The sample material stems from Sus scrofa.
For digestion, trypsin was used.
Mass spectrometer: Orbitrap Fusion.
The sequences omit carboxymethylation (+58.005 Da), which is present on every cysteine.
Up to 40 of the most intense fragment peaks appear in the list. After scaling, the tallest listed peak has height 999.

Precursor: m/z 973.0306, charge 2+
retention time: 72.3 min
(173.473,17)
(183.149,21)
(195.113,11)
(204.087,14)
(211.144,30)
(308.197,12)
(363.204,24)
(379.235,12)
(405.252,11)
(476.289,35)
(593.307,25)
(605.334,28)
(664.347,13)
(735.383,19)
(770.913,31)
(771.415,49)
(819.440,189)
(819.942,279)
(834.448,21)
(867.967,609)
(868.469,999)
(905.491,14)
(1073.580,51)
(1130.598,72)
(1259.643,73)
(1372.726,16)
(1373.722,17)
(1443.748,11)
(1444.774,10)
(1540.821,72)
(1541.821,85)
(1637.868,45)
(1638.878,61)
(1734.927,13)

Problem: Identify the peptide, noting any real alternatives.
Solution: PLPPPAIEGPAAVAAPAYSR
Estimated confidence: 0.99

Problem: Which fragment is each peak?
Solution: 593.31 is y5, 664.35 is y6, 735.38 is y7, 834.45 is y8, 905.49 is y9, 1073.58 is y11, 1130.60 is y12, 1259.64 is y13, 1372.73 is y14, 1540.82 is y16, 770.91 is y16 2+, 1637.87 is y17, 819.44 is y17 2+, 1734.93 is y18, 867.97 is y18 2+, 211.14 is b2, 308.20 is b3, 405.25 is b4, 183.15 is a2, 195.11 is int(PP), 363.20 is int(PPPA), 379.24 is int(PPAI), 476.29 is int(PPPAI), 605.33 is int(PPPAIE), 771.42 is y16 2+ isotope, 819.94 is y17 2+ isotope, 868.47 is y18 2+ isotope, 1373.72 is y14 isotope, 1541.82 is y16 isotope, 1638.88 is y17 isotope

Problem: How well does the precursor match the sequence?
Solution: The expected m/z is 973.0307, making the error -0.1 ppm.

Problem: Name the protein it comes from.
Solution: Heat shock protein beta-1 (HSPB1, Q5S1U1), residues 58 to 77 (other genes whose proteins hold it: 11).